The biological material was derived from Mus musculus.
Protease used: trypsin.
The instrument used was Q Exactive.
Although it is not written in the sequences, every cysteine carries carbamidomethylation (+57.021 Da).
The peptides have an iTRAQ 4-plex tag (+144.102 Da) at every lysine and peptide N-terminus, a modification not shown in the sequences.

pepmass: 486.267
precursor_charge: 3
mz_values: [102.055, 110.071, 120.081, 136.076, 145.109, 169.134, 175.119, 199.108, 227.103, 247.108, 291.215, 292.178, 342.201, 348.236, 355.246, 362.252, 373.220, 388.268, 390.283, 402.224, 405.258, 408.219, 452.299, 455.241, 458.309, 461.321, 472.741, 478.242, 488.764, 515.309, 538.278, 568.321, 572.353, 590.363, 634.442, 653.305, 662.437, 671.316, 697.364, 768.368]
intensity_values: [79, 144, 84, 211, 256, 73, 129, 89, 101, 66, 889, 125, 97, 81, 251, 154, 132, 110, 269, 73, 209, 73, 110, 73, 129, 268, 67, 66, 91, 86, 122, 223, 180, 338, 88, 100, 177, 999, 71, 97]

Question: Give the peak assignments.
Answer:
- 102.06: immonium E
- 120.08: immonium F
- 136.08: immonium Y
- 145.11: cleaved tag
- 291.22: y1
- 292.18: b1
- 390.28: y2
- 455.24: b2
- 461.32: y3
- 538.28: b3-H2O
- 572.35: y4-H2O
- 590.36: y4
- 653.31: b4-H2O
- 671.32: b4
- 768.37: b5

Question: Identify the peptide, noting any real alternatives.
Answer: FYTDPVEAVK
Match confidence: near certain, 99%
Could also be: nothing close

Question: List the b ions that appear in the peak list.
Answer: b1, b2, b4 and b5.

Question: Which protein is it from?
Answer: Succinyl-CoA:3-ketoacid coenzyme A transferase 1, mitochondrial (Oxct1, Q9D0K2), residues 42 to 51.

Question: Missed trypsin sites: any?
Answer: No site was missed.

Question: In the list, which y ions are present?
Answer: y1, y2, y3 and y4.